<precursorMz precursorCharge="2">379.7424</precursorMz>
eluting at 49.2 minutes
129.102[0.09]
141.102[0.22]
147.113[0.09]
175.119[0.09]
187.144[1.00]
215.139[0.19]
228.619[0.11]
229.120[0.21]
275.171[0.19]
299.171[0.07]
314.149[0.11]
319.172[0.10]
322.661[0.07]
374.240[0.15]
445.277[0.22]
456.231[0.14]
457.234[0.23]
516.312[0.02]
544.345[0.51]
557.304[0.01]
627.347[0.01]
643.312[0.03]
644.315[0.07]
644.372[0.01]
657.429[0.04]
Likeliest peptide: TLVAVGAK
How sure: 99%
Monoisotopic mass: 757.4698 Da | Intensity explained: 64% | Bonds covered: 6 of 7 | Order taken from the database: G6-A7
Fragment ions: 187.144 -> a2; 544.345 -> y6; 445.277 -> y5; 275.171 -> y3; 215.139 -> b2; 374.240 -> y4; 129.102 -> y1-H2O; 147.113 -> y1; 299.171 -> int. AVGA; 657.429 -> y7

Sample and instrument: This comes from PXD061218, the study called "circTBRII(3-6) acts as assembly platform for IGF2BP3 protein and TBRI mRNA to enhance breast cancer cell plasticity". The sample is from Homo sapiens. Sample conditions: strain: MDA-MB-231; material: cell lysate; extract: RNA pull-down with biotinylated antisense probe, on-bead tryptic digest. Proteolysis was carried out with trypsin. Instrument = Orbitrap Exploris 480; fragmentation = HCD.